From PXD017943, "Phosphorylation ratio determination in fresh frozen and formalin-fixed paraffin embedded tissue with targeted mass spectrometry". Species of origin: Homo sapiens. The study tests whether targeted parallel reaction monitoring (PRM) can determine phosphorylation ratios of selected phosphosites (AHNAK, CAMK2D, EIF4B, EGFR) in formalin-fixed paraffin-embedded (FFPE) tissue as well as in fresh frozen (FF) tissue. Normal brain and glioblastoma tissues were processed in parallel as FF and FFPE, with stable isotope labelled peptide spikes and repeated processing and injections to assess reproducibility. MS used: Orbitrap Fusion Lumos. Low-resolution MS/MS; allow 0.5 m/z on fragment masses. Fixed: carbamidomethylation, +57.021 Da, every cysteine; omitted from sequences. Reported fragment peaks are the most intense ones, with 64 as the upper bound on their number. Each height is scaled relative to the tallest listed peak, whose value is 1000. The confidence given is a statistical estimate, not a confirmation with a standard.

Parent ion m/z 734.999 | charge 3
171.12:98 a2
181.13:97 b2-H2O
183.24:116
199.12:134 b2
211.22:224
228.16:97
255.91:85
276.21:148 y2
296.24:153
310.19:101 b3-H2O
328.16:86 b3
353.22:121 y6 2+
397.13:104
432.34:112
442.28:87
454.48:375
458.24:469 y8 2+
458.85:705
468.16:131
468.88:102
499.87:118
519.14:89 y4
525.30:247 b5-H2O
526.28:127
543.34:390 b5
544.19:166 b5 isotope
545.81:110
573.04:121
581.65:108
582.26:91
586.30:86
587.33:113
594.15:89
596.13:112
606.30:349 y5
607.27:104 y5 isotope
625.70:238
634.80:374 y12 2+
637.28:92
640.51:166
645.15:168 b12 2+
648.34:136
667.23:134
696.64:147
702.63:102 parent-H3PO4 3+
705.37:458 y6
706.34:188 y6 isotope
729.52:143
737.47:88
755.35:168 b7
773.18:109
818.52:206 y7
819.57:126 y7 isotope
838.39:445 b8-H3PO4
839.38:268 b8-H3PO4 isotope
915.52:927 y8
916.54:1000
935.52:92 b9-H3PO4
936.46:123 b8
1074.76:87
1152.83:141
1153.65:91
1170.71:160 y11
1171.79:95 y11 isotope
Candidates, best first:
* TPESQPDT[Phospho]PPGTPLVSQDEK (favoured)
* TPESQPDTPPGT[Phospho]PLVSQDEK (outside chance)
Same sequence; the site is what is uncertain.
Protein's organism: Homo sapiens
Neutral mass: 2201.975 Da